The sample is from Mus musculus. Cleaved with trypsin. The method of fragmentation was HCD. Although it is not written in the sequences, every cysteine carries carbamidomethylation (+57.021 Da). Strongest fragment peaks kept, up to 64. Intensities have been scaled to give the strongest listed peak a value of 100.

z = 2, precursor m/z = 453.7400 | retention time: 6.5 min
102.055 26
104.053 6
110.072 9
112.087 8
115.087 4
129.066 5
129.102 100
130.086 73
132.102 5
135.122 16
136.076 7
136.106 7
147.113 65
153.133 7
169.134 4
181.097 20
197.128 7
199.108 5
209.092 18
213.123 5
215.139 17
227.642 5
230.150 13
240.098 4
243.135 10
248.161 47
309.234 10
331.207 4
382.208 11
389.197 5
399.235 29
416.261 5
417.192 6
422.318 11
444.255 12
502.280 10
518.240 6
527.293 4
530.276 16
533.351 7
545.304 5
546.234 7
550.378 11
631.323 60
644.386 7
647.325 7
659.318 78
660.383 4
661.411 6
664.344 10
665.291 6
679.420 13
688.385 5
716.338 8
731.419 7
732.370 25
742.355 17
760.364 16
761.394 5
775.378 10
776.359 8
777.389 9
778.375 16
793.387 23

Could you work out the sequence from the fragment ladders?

The neutral mass calculated from the precursor m/z 453.7400 and charge 2+ is 905.465 Da.

The y series goes from the C-terminus, and its starting value is water plus a proton (19.018):
y1 147.113: +128.095 = K
y2 248.161: +101.048 = T
y? 664.344: +416.183 = a gap that this step does not resolve
y? 793.387: +129.043 = E
How far from the last y ion to MH+? 113.09 = L/I

The b ladder begins at 1.007 (a proton) and is read from the N-terminus:
b2 243.135: +242.128 = maybe E + L/I, or K + N; order not shown
b3 399.235: +156.100 = R
b4 530.276: +131.041 = M
b5 659.318: +129.042 = E
b6 760.364: +101.046 = T
What remains between the final b ion and the whole peptide (MH+, less water)? 128.10 = K

With a calculated mass of 905.464 Da, LERMETK is the matched peptide. The ladders do not distinguish L from I.

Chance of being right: 0.99
Interpreted peaks:
- 102.055: immonium E
- 104.053: immonium M
- 112.087: immonium R-NH3
- 129.102: y1-H2O
- 130.086: y1-NH3
- 147.113: y1
- 215.139: a2
- 230.150: y2-H2O
- 243.135: b2
- 248.161: y2
- 382.208: b3-NH3
- 399.235: b3
- 417.192: int ERM
- 502.280: a4
- 518.240: int RMET
- 530.276: b4
- 546.234: int ERME
- 631.323: a5
- 659.318: b5
- 664.344: y5
- 732.370: a6
- 742.355: b6-H2O
- 760.364: b6
- 775.378: y6-H2O
- 776.359: y6-NH3
- 793.387: y6